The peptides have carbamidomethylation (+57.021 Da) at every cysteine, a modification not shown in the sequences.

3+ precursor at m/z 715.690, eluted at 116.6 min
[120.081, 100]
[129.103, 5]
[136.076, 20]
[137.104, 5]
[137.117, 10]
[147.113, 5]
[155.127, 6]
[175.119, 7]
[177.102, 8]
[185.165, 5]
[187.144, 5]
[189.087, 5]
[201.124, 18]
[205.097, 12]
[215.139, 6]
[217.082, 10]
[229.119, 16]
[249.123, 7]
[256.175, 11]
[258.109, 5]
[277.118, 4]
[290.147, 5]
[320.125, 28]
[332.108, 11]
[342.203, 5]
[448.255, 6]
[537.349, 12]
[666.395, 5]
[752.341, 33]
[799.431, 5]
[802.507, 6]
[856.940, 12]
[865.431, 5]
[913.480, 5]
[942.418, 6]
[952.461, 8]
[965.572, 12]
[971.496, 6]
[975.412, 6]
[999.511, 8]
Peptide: FGDLDEQEFVYKEPSITK, 60%
Precursor neutral mass: 2144.048 Da
Interpreted peaks: 120.081: F immonium, 320.125: b3, 136.076: Y immonium, 205.097: b2, 177.102: a2, 913.480: y15^2, 129.103: y1-18, 147.113: y1

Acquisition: This one is from Homo sapiens. Conditions of this sample: material: prostate tissue, FFPE radical prostatectomy; method: Super-SILAC spike-in standard, Q Exactive; extract: whole cell protein extract, FASP digest, SAX fractionation. Fragmentation = HCD.